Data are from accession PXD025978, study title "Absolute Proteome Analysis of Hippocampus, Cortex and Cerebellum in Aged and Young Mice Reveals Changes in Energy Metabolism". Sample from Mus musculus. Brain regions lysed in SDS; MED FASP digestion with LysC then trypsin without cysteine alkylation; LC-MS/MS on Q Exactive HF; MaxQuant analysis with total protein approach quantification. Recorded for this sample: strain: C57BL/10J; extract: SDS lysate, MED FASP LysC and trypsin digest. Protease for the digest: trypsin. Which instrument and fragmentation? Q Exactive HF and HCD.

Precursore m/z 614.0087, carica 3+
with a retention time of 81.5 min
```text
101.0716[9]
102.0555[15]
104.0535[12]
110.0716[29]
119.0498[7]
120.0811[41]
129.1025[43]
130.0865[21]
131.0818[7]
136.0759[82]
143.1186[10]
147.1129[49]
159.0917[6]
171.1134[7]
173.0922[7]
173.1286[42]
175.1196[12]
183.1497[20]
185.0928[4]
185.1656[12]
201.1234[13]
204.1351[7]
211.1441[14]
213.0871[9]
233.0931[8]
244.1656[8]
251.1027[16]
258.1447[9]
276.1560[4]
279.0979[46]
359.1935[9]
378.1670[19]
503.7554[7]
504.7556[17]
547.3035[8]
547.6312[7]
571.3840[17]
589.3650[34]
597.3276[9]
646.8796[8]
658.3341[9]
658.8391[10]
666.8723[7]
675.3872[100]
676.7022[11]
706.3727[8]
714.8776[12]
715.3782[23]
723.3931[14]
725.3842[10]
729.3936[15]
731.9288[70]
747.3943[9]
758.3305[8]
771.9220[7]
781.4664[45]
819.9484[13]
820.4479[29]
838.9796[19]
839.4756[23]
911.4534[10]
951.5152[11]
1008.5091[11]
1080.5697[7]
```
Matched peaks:
- immonium Q, 101.0716
- immonium E, 102.0555
- immonium H, 110.0716
- immonium Y, 136.0759
- int IG-CO, 143.1186
- int IG, 171.1134
- y1, 175.1196
- a2, 251.1027
- b2, 279.0979
- b3, 378.1670
- y9(2+), 589.3650
- y10(2+), 646.8796
- y11-NH3(2+), 666.8723
- y11(2+), 675.3872
- y12(2+), 731.9288
- y13(2+), 781.4664
- y14(2+), 838.9796
- y14(2+) M+1, 839.4756
Leading candidate: YDVIGDQEHLRLLLR, probability 0.99
Modifications: none; Precursor mass error: +2.2 ppm; From protein: Rap1 GTPase-activating protein 1 (Rap1gap, A2ALS5); Species: Mus musculus; Precursor neutral mass: 1839.004 Da; Stretches of unproven order: Q7-L14